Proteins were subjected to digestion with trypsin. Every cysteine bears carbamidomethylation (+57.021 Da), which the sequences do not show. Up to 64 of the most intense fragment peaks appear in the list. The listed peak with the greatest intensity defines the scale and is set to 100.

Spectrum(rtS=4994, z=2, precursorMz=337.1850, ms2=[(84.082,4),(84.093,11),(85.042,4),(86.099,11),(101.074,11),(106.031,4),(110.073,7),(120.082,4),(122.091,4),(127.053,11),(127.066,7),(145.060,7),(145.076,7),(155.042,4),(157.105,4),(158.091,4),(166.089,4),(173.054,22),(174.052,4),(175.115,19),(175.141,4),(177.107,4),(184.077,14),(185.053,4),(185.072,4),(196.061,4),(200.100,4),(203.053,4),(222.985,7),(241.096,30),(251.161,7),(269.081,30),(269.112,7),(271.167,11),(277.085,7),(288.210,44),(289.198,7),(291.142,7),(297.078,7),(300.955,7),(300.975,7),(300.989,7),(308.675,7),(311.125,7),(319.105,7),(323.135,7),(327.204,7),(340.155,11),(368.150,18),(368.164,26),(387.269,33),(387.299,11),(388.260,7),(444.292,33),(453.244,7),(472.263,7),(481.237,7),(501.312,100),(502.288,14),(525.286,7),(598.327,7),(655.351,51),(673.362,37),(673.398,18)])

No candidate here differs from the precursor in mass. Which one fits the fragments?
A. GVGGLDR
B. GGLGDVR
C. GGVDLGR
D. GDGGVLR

GDGGVLR, option D.

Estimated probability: 0.99
Annotated peaks:
501.312  y5
288.210  y2
673.362  precursor
387.269  y3
444.292  y4
269.081  b4-H2O
173.054  b2
175.115  y1
368.150  b5-H2O
86.099  immonium L/I
271.167  y2-NH3
145.060  a2
251.161  y5(2+)
308.675  y6(2+)
327.204  GGVL internal
481.237  b6-H2O
598.327  y6-H2O
155.042  b2-H2O
157.105  y1-H2O
158.091  y1-NH3